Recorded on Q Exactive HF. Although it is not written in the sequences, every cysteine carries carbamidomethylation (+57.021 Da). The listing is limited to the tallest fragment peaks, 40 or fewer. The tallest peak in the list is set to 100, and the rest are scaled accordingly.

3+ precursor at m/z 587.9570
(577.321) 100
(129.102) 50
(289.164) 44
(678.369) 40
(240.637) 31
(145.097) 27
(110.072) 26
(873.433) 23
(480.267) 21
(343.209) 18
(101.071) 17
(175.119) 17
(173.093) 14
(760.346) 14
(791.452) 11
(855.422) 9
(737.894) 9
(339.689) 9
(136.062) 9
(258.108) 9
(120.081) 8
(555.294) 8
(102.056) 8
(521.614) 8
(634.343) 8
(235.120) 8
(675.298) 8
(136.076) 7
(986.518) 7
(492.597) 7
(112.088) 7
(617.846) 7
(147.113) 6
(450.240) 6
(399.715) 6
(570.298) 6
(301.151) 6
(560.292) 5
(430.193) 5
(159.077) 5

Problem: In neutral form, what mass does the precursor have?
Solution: 1760.849 Da, calculated as (m/z − 1.00728) × 3.

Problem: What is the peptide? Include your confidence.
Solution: TAQEKDSLITPHVS[Phospho]R (secure, 99%)

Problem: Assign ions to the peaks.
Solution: 101.07 Imm-Q, 102.06 Imm-E, 110.07 Imm-H, 112.09 Imm-R-NH3, 145.10 a2, 173.09 b2, 175.12 y1, 235.12 int PH, 240.64 y4-H3PO4++, 258.11 int QE, 289.16 y5-H3PO4++, 301.15 b3, 339.69 y6-H3PO4++, 343.21 y3-H3PO4, 430.19 b4, 480.27 y4-H3PO4, 555.29 parent-H3PO4+++, 577.32 y5-H3PO4, 617.85 y11-H3PO4++, 675.30 y5, 678.37 y6-H3PO4, 760.35 b7, 791.45 y7-H3PO4, 855.42 b8-H2O, 873.43 b8, 986.52 b9

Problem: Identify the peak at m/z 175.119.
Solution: m/z 175.119 is identified as y1, representing the last residue (R), charge 1+.